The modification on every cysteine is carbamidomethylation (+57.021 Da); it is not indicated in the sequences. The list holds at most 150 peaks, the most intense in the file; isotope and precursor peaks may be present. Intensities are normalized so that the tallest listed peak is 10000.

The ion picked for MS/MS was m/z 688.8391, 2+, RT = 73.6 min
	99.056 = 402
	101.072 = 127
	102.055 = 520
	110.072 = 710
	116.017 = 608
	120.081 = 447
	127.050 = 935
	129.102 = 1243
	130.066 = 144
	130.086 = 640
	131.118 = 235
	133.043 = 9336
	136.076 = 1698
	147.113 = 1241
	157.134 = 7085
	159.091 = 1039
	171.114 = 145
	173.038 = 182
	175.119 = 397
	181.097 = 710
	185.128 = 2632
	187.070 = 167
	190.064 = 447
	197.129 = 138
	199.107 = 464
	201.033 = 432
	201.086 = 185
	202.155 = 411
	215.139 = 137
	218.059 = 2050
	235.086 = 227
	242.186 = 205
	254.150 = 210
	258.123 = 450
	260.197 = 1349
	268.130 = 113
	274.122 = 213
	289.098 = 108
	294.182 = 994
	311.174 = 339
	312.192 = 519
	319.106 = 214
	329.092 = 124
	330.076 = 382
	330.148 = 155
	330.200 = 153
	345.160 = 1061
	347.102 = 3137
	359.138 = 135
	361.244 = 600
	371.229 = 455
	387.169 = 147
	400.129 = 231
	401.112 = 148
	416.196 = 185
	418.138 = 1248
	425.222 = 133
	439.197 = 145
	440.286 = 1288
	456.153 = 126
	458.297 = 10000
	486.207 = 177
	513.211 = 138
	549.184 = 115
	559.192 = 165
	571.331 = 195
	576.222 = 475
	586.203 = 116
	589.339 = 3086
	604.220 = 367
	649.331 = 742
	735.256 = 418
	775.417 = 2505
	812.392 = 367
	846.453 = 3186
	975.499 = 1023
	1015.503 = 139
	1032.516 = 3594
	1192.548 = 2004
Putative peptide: ALCGEAWMPTLK - 0.99
Modified residues: only the fixed ones | Formula: C61H97N15O17S2 | Precursor error: +0.6 ppm | Intensity explained: 83% | Backbone bonds with an ion: 10 of 11 | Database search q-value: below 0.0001 | Precursor neutral mass: 1375.664 Da
Fragment assignments:
- y4, 458.297
- imm(C(cam)), 133.043
- a2, 157.134
- y9, 1032.516
- y7, 846.453
- int(CGE), 347.102
- y5, 589.339
- b2, 185.128
- y6, 775.417
- int(CG), 218.059
- y10, 1192.548
- y2, 260.197
- y4-18, 440.286
- int(CGEA), 418.138
- y1-18, 129.102
- y1, 147.113
- b3, 345.160
- imm(W), 159.091
- y8, 975.499
- int(PTL-18), 294.182
- int(PT-18), 181.097
- y1-17, 130.086
- y3, 361.244
- imm(E), 102.055
- int(PTL), 312.192
- int(PT), 199.107
- int(AW), 258.123
- int(CG-28), 190.064
- int(LC), 274.122
- y2-18, 242.186
- y5-18, 571.331
- int(EA), 201.086
- int(GE), 187.070
- int(MPT), 330.148
- int(EAW), 387.169
- int(PT-28), 171.114
- b5-18, 513.211
- int(TL-18), 197.129
- int(TL), 215.139
- int(CGE-18), 329.092

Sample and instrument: Organism of origin: Microbacterium sp. Digested with trypsin. The experiment used Q Exactive HF as its mass spectrometer.